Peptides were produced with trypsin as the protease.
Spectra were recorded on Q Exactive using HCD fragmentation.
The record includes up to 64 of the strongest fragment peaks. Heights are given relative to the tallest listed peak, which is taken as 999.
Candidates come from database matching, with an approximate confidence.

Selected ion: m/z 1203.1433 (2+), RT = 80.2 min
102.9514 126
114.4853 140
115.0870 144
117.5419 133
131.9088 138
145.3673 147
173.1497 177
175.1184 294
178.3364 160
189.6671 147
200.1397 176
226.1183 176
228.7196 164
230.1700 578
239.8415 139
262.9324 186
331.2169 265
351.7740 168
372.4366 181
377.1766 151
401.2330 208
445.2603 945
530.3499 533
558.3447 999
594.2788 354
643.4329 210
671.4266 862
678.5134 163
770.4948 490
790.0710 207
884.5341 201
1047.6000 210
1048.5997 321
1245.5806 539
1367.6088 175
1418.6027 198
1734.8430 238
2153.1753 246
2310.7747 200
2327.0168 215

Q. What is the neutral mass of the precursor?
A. That works out to 2404.272 Da: (m/z − 1.00728) × 2.

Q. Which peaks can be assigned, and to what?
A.
y1 +R: 175.12
y10: 1245.58
y14: 1734.84
b1 +(tmt)-T: 331.22
b2 +N: 445.26
b3 +L: 558.34
b4 +I: 671.43
b5 +V: 770.49
b6 +N: 884.53
b7 +Y: 1047.60
a3: 530.35
a4: 643.43
int. PQ: 226.12
whole tag: 230.17

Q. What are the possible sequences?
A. (tmt)-TNLIVNYLPQNMTQEELR (prob. 99%)